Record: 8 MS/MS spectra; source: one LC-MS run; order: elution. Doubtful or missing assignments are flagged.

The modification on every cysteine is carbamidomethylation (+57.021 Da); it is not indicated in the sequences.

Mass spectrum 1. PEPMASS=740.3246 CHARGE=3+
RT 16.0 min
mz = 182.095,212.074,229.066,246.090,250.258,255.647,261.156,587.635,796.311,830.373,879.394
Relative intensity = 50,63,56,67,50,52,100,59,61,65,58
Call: MNDTVNNNHANNNINDYNK
Confidence in the match: weak
Other contenders: none
Peak identities:
- y2+, 261.156
- y15++, 879.394
- b2+, 246.090
- b2-NH3+, 229.066

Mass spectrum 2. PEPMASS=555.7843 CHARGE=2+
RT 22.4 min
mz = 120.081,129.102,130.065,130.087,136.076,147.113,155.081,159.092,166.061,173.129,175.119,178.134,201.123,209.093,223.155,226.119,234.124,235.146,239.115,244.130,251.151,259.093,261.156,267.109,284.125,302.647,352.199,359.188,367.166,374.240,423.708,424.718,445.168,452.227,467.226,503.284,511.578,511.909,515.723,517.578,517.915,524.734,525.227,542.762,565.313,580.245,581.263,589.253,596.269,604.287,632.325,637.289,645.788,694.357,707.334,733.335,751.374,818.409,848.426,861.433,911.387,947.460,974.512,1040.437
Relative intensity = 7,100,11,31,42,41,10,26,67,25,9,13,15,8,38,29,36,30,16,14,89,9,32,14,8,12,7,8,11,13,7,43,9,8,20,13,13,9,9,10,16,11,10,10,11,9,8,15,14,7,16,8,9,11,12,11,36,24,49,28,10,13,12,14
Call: YVPGELYNR
Confidence in the match: strong
Other contenders: none
Modified residues: none
Peak identities:
- y1+, 175.119
- y3+, 452.227
- y4+, 565.313
- y5+, 694.357
- y6+, 751.374
- y7+, 848.426
- y7++, 424.718
- a2+, 235.146
- immonium Y, 136.076
Likely co-fragmented peptide: IHTVEHEWEELNK, charge 3, m/z 555.28; its peaks: y1+ 147.113, b2+ 251.151, y2+ 261.156, b3+ 352.199, y3+ 374.240, y4+ 503.284, y5+ 632.325, y6+ 818.409

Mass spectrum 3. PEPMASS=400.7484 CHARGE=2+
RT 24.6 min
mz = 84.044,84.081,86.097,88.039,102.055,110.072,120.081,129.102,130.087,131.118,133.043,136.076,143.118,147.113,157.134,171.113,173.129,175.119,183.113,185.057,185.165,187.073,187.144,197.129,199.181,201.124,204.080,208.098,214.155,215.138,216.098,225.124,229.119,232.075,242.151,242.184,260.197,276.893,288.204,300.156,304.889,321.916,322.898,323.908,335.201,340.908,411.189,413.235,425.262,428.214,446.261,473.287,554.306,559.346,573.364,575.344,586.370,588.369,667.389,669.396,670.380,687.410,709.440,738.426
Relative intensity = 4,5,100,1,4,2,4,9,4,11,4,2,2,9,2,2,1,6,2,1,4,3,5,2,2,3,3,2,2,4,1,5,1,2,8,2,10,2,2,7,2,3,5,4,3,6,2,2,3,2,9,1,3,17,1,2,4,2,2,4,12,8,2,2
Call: IQIGELK
Confidence in the match: strong
Other contenders: none
Modified residues: none
Peak identities:
- y1+, 147.113
- y2+, 260.197
- y4+, 446.261
- y5+, 559.346
- y6+, 687.410
- b2+, 242.151
- y1-H2O+, 129.102
- y1-NH3+, 130.087
- y6-H2O+, 669.396
- y6-NH3+, 670.380
- y6-H2O++, 335.201
- b2-NH3+, 225.124
- a2+, 214.155
- internal IG-CO, 143.118
- internal IG, 171.113
- internal GE, 187.073
- internal IGE, 300.156
- internal QIGE, 428.214
- immonium E-H2O, 84.044
- immonium K-NH3, 84.081
- immonium L/I, 86.097
- immonium E, 102.055

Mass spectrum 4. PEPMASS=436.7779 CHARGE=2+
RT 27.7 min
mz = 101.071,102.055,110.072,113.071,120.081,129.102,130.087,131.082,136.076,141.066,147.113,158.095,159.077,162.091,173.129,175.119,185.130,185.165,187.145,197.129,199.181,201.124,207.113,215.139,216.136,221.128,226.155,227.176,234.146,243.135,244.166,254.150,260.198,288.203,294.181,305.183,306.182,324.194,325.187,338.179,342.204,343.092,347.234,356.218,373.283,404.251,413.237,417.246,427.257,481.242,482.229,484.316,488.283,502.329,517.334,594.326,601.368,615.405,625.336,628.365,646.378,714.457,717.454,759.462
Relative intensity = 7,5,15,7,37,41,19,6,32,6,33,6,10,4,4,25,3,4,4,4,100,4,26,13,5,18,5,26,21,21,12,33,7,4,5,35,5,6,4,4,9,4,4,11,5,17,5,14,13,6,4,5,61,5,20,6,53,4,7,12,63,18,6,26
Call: LLELVASK
Confidence in the match: very strong
Other contenders: none
Modified residues: none
Peak identities:
- y1+, 147.113
- y2+, 234.146
- y3+, 305.183
- y4+, 404.251
- y5+, 517.334
- y6+, 646.378
- y7+, 759.462
- b2+, 227.176
- b3+, 356.218
- y1-H2O+, 129.102
- y1-NH3+, 130.087
- y2-H2O+, 216.136
- y6-H2O+, 628.365
- a2+, 199.181
- internal ELV-H2O, 324.194
- internal ELV, 342.204
- internal ELVA, 413.237
- immonium E, 102.055
Likely co-fragmented peptide: GTLLALER, charge 2, m/z 436.77; its peaks: b2+ 159.077, y1+ 175.119, y3+ 417.246, y4+ 488.283, y5+ 601.368, y6+ 714.457

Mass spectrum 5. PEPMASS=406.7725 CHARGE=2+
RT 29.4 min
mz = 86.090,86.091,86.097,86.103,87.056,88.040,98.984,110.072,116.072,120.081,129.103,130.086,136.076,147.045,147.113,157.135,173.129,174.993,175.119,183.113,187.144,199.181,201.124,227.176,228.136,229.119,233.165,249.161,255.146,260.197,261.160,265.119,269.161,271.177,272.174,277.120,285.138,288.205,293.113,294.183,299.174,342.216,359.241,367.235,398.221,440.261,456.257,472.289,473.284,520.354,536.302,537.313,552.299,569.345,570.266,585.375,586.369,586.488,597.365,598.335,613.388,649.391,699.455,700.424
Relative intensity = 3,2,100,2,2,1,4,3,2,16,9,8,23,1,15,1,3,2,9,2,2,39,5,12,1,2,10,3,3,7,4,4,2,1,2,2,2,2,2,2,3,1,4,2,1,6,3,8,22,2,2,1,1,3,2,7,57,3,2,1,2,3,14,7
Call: LLLNAIR
Confidence in the match: very strong
Other contenders: none
Modified residues: none
Peak identities:
- y1+, 175.119
- y2+, 288.205
- y3+, 359.241
- y4+, 473.284
- y5+, 586.369
- y6+, 699.455
- b2+, 227.176
- y2-NH3+, 271.177
- y3-NH3+, 342.216
- y4-NH3+, 456.257
- y5-NH3+, 569.345
- a2+, 199.181
- internal LN, 228.136
- internal LNA, 299.174
- immonium L/I, 86.097
- immonium N, 87.056

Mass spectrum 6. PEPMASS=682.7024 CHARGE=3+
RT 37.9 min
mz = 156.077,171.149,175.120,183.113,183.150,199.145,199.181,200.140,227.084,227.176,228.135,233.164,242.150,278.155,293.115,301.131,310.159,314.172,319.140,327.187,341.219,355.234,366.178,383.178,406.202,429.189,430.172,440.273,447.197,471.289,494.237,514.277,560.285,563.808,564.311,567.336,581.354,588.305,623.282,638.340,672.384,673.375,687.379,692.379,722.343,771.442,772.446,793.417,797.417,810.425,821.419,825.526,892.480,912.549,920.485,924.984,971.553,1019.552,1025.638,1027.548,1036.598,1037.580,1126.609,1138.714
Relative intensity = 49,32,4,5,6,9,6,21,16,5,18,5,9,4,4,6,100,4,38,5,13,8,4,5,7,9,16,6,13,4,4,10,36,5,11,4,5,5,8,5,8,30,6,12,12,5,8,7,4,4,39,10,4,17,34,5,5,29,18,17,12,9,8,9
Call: not identified

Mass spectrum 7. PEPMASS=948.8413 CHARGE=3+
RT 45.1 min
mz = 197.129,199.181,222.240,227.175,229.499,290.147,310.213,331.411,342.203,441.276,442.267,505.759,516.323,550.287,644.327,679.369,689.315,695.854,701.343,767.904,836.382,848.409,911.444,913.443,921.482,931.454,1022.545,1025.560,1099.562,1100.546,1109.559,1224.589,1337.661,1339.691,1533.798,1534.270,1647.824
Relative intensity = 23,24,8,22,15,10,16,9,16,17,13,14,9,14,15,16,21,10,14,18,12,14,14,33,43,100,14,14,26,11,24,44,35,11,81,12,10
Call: no peptide assigned

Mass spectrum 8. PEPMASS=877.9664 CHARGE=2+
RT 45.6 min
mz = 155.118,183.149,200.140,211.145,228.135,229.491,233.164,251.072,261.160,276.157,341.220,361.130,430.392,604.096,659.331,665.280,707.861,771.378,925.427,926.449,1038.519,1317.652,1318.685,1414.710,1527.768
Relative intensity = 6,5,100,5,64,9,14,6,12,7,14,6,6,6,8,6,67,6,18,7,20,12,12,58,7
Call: NILPPYCFFLLTEK
Confidence in the match: strong
Other contenders: none
Modified residues: only the fixed ones
Peak identities:
- y2+, 276.157
- y10+, 1317.652
- y10++, 659.331
- y11+, 1414.710
- y11++, 707.861
- b2+, 228.135
- b3+, 341.220
- a2+, 200.140
- internal LP-CO, 183.149
- internal LP, 211.145
- internal FL-CO, 233.164
- internal FL, 261.160
- internal PPYCF, 665.280

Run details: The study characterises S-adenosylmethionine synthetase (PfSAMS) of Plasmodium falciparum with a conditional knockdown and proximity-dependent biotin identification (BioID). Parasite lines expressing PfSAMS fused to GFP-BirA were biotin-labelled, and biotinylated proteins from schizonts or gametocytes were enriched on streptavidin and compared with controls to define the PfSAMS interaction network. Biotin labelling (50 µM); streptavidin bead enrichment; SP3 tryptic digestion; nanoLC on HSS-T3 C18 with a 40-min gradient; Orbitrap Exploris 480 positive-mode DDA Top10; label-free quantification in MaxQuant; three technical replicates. Sample conditions: organism: Plasmodium falciparum; strain: NF54; extract: streptavidin pull-down of biotinylated proteins; method: nanoLC-MS/MS Orbitrap Exploris 480 DDA positive mode. Proteolytic enzyme: trypsin. Ions fragmented via HCD.